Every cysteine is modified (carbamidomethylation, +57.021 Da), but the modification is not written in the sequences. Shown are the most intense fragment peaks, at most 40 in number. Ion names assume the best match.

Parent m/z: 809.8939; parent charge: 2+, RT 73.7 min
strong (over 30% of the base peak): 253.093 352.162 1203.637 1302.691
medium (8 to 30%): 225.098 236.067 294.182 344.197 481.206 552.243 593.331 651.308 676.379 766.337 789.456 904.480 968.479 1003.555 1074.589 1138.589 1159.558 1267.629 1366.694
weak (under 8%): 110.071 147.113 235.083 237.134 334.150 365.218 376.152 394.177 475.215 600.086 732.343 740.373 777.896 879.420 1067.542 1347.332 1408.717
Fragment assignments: {"b2": 253.09, "b3": 352.16, "y12-CH4SO": 1302.69, "y10-CH4SO": 1074.59, "y11": 1267.63, "b4": 481.21, "y12": 1366.69, "b5": 552.24, "y10": 1138.59, "b7": 766.34, "a2": 225.10, "y8-CH4SO": 904.48, "y5": 593.33, "b6": 651.31, "y7-CH4SO": 789.46, "y8": 968.48, "y2": 294.18, "b2-H2O": 235.08, "y6": 740.37, "b3-H2O": 334.15, "y3": 365.22, "b8": 879.42, "y9": 1067.54, "y1": 147.11, "DIM(+15.99) internal": 376.15, "precursor-CH4SO^2": 777.90, "HV internal": 237.13, "imm H": 110.07}
First choice: DHVEAVDIM(+15.99)LDAFK
Certainty: 0.99
Mods: oxidation on M9
Formula: C71H111N17O24S
Calculated mass: 1617.7709 Da
Error: +1.5 ppm
Share of listed intensity explained: 77%
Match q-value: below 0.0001
Protein: Acetate kinase (ackA, Q931P6)
Residues: 60-73
Species: Staphylococcus aureus
Stretches of unproven order: D1-H2, L10-D11

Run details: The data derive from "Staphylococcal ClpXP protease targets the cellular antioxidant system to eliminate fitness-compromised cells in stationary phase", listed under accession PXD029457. Species: Staphylococcus aureus. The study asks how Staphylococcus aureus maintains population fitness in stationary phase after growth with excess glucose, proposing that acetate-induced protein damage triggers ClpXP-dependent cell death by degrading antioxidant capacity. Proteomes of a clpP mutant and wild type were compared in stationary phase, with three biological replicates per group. enzyme=trypsin. Measurements were performed with Orbitrap Fusion Lumos as the instrument.